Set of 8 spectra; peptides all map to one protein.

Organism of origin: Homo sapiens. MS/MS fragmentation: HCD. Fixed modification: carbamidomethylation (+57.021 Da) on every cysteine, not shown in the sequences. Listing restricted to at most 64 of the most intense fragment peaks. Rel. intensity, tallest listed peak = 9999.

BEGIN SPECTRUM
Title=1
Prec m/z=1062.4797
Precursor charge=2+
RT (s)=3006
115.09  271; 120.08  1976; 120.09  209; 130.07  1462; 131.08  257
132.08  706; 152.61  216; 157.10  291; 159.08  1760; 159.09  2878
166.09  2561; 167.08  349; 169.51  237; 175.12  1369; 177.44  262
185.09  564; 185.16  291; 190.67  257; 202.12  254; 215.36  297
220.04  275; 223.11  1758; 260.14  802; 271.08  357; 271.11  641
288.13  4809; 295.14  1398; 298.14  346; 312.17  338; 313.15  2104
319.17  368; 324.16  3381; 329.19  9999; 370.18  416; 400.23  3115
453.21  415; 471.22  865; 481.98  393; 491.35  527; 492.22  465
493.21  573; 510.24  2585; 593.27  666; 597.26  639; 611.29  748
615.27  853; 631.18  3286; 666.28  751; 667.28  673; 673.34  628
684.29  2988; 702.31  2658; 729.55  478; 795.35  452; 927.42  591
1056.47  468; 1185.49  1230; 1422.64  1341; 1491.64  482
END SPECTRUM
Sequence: ASPSQGSSPQEESQLTWTGF
ID confidence: 99%
Alternative assignments: -
Explained peaks:
- imm. F, 120.08
- a2, 131.08
- internal SP-CO, 157.10
- b2, 159.08
- imm. W, 159.09
- y1, 166.09
- internal SP-H2O, 167.08
- internal SP, 185.09
- y2, 223.11
- internal TW-CO, 260.14
- internal TW, 288.13
- internal PSQ-H2O, 295.14
- internal PSQ, 313.15
- y3, 324.16
- b5-H2O, 453.21
- b5, 471.22
- y4-H2O, 492.22
- y4, 510.24
- y5-H2O, 593.27
- b7-H2O, 597.26
- y5, 611.29
- b7, 615.27
- b8-H2O, 684.29
- b8, 702.31
- b10, 927.42
- b11, 1056.47
- y12, 1422.64

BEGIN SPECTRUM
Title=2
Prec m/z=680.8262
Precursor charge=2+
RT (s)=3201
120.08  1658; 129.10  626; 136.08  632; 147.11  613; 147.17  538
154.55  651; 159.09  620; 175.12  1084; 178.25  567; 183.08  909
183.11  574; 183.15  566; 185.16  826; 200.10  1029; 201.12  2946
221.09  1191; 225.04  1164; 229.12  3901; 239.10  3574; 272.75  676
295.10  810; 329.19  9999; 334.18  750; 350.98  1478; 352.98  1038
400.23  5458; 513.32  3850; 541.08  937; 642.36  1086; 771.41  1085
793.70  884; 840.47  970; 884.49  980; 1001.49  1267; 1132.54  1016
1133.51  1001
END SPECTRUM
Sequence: VEMTEEELAPGR
ID confidence: 99%
Alternative assignments: -
Explained peaks:
- y1, 175.12
- a2, 201.12
- b2, 229.12
- y3, 329.19
- y4, 400.23
- y5, 513.32
- y6, 642.36
- y7, 771.41
- y9, 1001.49
- y10, 1132.54

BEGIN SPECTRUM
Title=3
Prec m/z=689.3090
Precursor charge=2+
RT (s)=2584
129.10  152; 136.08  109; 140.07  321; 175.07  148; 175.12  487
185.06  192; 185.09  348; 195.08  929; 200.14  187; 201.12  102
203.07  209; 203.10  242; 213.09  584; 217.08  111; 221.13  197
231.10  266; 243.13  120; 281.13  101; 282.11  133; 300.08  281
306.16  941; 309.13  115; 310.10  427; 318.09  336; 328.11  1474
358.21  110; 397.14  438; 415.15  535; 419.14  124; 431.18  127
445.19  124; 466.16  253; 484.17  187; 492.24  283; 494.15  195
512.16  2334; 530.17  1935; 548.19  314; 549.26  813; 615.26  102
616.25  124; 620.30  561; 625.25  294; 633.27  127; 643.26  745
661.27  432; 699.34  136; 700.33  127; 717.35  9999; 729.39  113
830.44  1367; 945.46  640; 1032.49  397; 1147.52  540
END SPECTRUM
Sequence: ETDSDLPAGWMR
ID confidence: 99%
Alternative assignments: -
Explained peaks:
- internal DS-CO, 175.07
- y1, 175.12
- internal DS-H2O, 185.06
- internal DS, 203.07
- a2, 203.10
- b2-H2O, 213.09
- internal TD, 217.08
- b2, 231.10
- internal DSD-H2O, 300.08
- y2, 306.16
- internal DSD, 318.09
- b3-H2O, 328.11
- b4-H2O, 415.15
- internal TDSD, 419.14
- internal DSDL, 431.18
- y3, 492.24
- b5-H2O, 530.17
- b5, 548.19
- y4, 549.26
- y5, 620.30
- a6, 633.27
- b6-H2O, 643.26
- b6, 661.27
- y6-NH3, 700.33
- y6, 717.35
- y7, 830.44
- y8, 945.46
- y9, 1032.49
- y10, 1147.52

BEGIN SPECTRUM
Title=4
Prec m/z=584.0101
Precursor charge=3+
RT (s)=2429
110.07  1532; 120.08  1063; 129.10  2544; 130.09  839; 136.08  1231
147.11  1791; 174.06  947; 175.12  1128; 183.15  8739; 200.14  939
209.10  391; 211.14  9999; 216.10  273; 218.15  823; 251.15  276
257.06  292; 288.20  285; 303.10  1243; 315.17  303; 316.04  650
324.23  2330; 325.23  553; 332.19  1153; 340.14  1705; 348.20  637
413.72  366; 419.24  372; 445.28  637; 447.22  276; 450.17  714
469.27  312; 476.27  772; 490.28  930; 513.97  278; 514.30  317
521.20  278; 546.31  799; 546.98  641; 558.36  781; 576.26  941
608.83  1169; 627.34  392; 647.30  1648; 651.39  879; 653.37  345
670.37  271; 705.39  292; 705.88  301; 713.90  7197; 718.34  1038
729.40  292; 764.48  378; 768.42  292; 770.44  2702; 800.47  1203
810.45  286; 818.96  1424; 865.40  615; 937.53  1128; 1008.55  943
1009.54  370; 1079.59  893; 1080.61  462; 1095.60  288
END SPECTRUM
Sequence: LPLPLHAAHNQLLNAK
ID confidence: 99%
Alternative assignments: -
Explained peaks:
- imm. H, 110.07
- y1-H2O, 129.10
- y1-NH3, 130.09
- y1, 147.11
- a2, 183.15
- y2-H2O, 200.14
- internal HA, 209.10
- b2, 211.14
- y2, 218.15
- internal LH, 251.15
- y3-NH3, 315.17
- b3, 324.23
- y3, 332.19
- internal PLH, 348.20
- internal PLHA, 419.24
- y4, 445.28
- y8²⁺, 469.27
- y13³⁺, 476.27
- internal PLHAA, 490.28
- y14³⁺, 513.97
- y14³⁺ isotope, 514.30
- y15³⁺, 546.31
- y5, 558.36
- y11²⁺, 608.83
- internal PLHAAH, 627.34
- b12²⁺, 653.37
- y13-NH3²⁺, 705.39
- y13-NH3²⁺ isotope, 705.88
- y13²⁺, 713.90
- y14²⁺, 770.44
- y7, 800.47
- y15-NH3²⁺, 810.45
- y15²⁺, 818.96
- y8, 937.53
- y9, 1008.55
- y10, 1079.59

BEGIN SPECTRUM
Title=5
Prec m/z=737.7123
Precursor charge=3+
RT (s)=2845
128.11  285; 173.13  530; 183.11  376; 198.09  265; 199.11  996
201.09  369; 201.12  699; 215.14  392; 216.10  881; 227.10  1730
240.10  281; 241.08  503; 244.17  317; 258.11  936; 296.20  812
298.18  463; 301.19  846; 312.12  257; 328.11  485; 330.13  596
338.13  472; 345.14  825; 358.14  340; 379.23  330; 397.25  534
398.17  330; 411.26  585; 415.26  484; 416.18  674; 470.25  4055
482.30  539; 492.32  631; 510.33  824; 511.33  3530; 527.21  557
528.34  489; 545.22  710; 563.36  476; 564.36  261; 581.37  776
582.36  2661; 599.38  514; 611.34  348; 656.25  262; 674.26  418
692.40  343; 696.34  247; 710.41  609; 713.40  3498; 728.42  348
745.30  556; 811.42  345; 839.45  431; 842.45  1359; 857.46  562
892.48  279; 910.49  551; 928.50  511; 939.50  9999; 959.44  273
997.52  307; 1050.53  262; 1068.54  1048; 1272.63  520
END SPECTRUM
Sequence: VTLTLAEEASQEPEMAPLGPK
ID confidence: 99%
Alternative assignments: -
Explained peaks:
- a2, 173.13
- b2-H2O, 183.11
- internal SQ-H2O, 198.09
- internal EP-CO, 199.11
- internal AE, 201.09
- b2, 201.12
- internal TL, 215.14
- internal SQ, 216.10
- internal EP, 227.10
- internal QE-H2O, 240.10
- y2, 244.17
- internal QE, 258.11
- b3-H2O, 296.20
- y3, 301.19
- internal AEE-H2O, 312.12
- internal AEE, 330.13
- internal SQE, 345.14
- internal PEM, 358.14
- b4-H2O, 397.25
- b4, 415.26
- internal EASQ, 416.18
- y9²⁺, 470.25
- b5-H2O, 510.33
- y5, 511.33
- b5, 528.34
- b6-H2O, 581.37
- y6, 582.36
- b6, 599.38
- b7-H2O, 710.41
- y7, 713.40
- b7, 728.42
- b8-H2O, 839.45
- y8, 842.45
- b8, 857.46
- b9-H2O, 910.49
- b9, 928.50
- y9, 939.50
- b10-H2O, 997.52
- y10-H2O, 1050.53
- y10, 1068.54
- b12, 1272.63

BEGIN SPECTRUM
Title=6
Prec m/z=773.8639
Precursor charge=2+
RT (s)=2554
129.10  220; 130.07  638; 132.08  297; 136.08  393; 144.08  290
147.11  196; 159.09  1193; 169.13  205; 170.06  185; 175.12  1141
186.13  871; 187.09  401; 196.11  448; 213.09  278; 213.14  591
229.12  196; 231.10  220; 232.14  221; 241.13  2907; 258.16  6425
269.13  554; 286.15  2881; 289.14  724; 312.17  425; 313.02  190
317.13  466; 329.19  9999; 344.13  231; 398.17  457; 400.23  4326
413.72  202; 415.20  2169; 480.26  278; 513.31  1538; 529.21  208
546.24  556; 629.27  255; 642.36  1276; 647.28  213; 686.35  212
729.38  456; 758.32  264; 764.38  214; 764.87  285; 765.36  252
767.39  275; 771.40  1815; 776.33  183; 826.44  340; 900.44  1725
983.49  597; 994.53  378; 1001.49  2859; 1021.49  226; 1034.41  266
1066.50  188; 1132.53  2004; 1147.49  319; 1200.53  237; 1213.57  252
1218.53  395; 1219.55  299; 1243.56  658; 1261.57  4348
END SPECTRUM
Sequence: WVEMTEEELAPGR
ID confidence: 99%
Alternative assignments: -
Explained peaks:
- imm. W, 159.09
- y1, 175.12
- internal TE-H2O, 213.09
- internal VE, 229.12
- internal TE, 231.10
- y2, 232.14
- a2, 258.16
- b2, 286.15
- y3-NH3, 312.17
- y3, 329.19
- y4, 400.23
- b3, 415.20
- y5, 513.31
- b4, 546.24
- b5-H2O, 629.27
- y6, 642.36
- b5, 647.28
- b6-H2O, 758.32
- y7, 771.40
- b6, 776.33
- y8, 900.44
- y9-H2O, 983.49
- y9, 1001.49
- b8, 1034.41
- y10, 1132.53
- b9, 1147.49
- b10-H2O, 1200.53
- b10, 1218.53
- y11-H2O, 1243.56
- y11, 1261.57

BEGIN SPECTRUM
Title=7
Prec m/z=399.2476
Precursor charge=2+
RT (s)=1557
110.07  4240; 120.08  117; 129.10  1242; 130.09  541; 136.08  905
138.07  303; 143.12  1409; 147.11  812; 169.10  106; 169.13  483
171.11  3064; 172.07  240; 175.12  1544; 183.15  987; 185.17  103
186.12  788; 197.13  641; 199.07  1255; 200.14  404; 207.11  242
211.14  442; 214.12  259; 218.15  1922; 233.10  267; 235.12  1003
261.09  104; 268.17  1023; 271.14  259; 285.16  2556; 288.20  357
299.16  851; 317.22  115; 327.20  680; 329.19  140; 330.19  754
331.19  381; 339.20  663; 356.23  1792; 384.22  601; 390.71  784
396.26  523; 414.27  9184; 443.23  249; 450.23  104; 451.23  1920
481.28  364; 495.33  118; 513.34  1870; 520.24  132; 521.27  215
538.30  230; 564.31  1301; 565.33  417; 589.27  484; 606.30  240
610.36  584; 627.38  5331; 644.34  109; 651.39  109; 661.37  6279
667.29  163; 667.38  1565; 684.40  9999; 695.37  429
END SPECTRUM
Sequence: LGNVPVAK
ID confidence: 99%
Alternative assignments: -
Explained peaks:
- y1-H2O, 129.10
- y1-NH3, 130.09
- a2, 143.12
- y1, 147.11
- internal VP-CO, 169.13
- b2, 171.11
- internal GN, 172.07
- internal NV-CO, 186.12
- internal VP, 197.13
- y2-H2O, 200.14
- internal NV, 214.12
- y2, 218.15
- internal PVA, 268.17
- internal GNV, 271.14
- b3, 285.16
- y3, 317.22
- a4, 356.23
- b4, 384.22
- y4-H2O, 396.26
- y4, 414.27
- b5, 481.28
- y5, 513.34
- y6-NH3, 610.36
- y6, 627.38
- b7, 651.39
- y7-NH3, 667.38
- y7, 684.40

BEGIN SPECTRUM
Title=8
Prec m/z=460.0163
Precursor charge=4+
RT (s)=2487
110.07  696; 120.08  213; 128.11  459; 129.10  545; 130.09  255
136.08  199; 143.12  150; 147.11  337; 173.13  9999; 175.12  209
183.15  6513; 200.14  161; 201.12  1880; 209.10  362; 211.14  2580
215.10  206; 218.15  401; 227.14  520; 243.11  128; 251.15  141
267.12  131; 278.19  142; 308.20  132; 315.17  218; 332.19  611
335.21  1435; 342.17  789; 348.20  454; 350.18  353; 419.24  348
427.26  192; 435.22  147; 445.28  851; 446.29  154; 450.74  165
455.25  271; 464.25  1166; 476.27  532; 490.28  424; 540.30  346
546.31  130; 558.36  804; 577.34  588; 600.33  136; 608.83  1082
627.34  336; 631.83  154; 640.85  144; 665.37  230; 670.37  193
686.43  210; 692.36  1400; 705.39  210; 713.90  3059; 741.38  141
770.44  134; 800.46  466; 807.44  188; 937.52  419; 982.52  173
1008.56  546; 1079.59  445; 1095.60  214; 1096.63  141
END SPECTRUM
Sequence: SLPLPLHAAHNQLLNAK
ID confidence: 99%
Alternative assignments: -
Explained peaks:
- imm. H, 110.07
- y1-H2O, 129.10
- y1-NH3, 130.09
- y1, 147.11
- a2, 173.13
- internal LP-CO, 183.15
- y2-H2O, 200.14
- b2, 201.12
- internal HA, 209.10
- internal LP, 211.14
- y2, 218.15
- internal NQ, 243.11
- internal LH, 251.15
- internal PLP, 308.20
- y3-NH3, 315.17
- y3, 332.19
- internal PLH, 348.20
- internal PLHA, 419.24
- y4, 445.28
- y13³⁺, 476.27
- y10²⁺, 540.30
- y15³⁺, 546.31
- y5, 558.36
- y11²⁺, 608.83
- internal PLHAAH, 627.34
- y12²⁺, 665.37
- y13-NH3²⁺, 705.39
- y13²⁺, 713.90
- y14²⁺, 770.44
- y7, 800.46
- y8, 937.52
- y9, 1008.56
- y10, 1079.59

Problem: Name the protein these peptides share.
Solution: Amyloid beta precursor protein binding family B member 1 (APBB1, O00213).

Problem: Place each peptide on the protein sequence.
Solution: SLPLPLHAAHNQLLNAK (23-39), LPLPLHAAHNQLLNAK (24-39), VTLTLAEEASQEPEMAPLGPK (91-111), ETDSDLPAGWMR (250-261), ASPSQGSSPQEESQLTWTGF (286-305), WVEMTEEELAPGR (377-389), VEMTEEELAPGR (378-389), LGNVPVAK (548-555).

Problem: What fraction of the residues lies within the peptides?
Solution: Together they cover 91 out of 710 residues (13%).